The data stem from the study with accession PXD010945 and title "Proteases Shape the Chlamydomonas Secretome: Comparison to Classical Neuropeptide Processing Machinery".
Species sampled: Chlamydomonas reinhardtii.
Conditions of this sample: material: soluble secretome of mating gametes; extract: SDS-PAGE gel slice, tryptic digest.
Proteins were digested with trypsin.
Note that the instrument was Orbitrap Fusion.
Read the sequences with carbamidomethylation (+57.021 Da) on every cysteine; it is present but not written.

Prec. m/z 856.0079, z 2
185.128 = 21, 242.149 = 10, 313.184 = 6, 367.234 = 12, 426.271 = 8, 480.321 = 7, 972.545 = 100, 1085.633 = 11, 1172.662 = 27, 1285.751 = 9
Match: LALQLSIPTVTTVAGAR (high)
Modified residues: none
Precursor mass error: -1.6 ppm
Bonds covered: 5 of 16
Protein match: Carbamoyl phosphate synthase arginine-specific large chain, chloroplastic (CHLRE_08g358580v5, A0A2K3DGA4)
Residues: 1125-1141
Taxon: Chlamydomonas reinhardtii
Precursor neutral mass: 1710.001 Da
Annotated peaks:
- y10+, 972.55
- y12+, 1172.66
- b2+, 185.13
- y11+, 1085.63
- LQ internal, 242.15
- y13+, 1285.75
- b4+, 426.27
- ALQ internal, 313.18